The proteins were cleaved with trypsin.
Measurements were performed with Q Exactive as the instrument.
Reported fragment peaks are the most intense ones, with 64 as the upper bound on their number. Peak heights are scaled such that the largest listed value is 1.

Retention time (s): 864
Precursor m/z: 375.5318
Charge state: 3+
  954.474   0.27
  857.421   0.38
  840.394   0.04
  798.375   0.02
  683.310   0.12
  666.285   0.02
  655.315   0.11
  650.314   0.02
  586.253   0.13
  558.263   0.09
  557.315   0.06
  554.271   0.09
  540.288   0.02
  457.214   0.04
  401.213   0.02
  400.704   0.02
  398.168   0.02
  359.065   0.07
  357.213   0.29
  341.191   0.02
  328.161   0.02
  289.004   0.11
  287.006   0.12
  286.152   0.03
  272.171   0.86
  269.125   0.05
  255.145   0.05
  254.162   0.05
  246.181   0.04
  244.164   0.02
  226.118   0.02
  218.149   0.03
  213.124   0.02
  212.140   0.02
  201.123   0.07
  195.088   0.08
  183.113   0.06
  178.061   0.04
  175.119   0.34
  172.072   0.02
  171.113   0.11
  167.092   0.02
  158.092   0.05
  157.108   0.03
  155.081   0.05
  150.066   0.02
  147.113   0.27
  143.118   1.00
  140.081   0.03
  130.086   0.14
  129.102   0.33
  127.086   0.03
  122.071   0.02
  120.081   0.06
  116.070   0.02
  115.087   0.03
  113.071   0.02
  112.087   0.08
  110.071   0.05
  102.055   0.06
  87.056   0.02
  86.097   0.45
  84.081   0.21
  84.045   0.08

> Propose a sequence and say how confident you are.
GIPGNEREPR
Chance of being right: 99%

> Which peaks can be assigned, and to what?
143.118 is a2, 272.171 is y2, 86.097 is immonium L/I, 857.421 is y7, 175.119 is y1, 954.474 is y8, 683.310 is internal-PGNERE, 171.113 is b2, 554.271 is internal-PGNER, 112.087 is immonium R-NH3, 84.045 is immonium E-H2O, 557.315 is y4, 102.055 is immonium E, 255.145 is y2-NH3, 269.125 is internal-PGN, 155.081 is internal-PG, 254.162 is y2-H2O, 158.092 is y1-NH3, 457.214 is internal-GNER, 840.394 is y7-NH3, 157.108 is y1-H2O, 127.086 is internal-PG-CO, 286.152 is internal-ER, 401.213 is y3, 172.072 is internal-GN, 540.288 is y4-NH3, 87.056 is immonium N, 400.704 is y6^2, 398.168 is internal-PGNE

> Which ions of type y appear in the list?
y1, y2, y3, y4, y6, y7 and y8.

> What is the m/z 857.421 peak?
m/z 857.421 = y7; the last 7 residues (GNEREPR), charge 1+.

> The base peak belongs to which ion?
m/z 143.118: a2, the first 2 residues (GI), charge 1+, minus CO.

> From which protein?
Putative aminopeptidase ysdC (BG04_1737, A0A0B6ANR8), residues 19 to 28.